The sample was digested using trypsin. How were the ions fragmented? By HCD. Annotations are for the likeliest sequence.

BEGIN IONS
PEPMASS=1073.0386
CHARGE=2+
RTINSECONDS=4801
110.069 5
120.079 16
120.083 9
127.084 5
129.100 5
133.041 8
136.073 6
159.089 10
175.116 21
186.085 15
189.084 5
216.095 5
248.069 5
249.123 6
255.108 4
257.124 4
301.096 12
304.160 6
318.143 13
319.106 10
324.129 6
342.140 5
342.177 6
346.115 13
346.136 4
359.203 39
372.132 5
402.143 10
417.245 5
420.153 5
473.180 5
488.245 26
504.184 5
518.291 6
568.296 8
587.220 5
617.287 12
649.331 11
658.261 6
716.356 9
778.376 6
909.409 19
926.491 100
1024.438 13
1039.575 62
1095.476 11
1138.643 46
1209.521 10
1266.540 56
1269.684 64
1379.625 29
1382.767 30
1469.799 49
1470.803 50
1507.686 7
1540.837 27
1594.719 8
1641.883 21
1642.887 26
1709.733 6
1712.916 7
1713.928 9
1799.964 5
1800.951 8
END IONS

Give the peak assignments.
175.116 → y1
186.085 → b2
248.069 → C[Carbamidomethyl]S internal
301.096 → C[Carbamidomethyl]SA-H2O internal
319.106 → C[Carbamidomethyl]SA internal
342.177 → y3-NH3
346.115 → b3
359.203 → y3
420.153 → C[Carbamidomethyl]SAT internal
488.245 → y4
504.184 → b5
568.296 → PLVEE internal
587.220 → b6-H2O
617.287 → y5
658.261 → b7-H2O
716.356 → y6
926.491 → y8
1039.575 → y9
1138.643 → y10
1269.684 → y11
1382.767 → y12
1469.799 → y13
1470.803 → y13 iso1
1540.837 → y14
1641.883 → y15
1642.887 → y15 iso1
1712.916 → y16
1713.928 → y16 iso1
1799.964 → y17

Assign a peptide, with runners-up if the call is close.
{"GQC[Carbamidomethyl]SATASLMVLPLVEEPSR": "very strong"}

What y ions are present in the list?
y1, y3, y4, y5, y6, y8, y9, y10, y11, y12, y13, y14, y15, y16 and y17.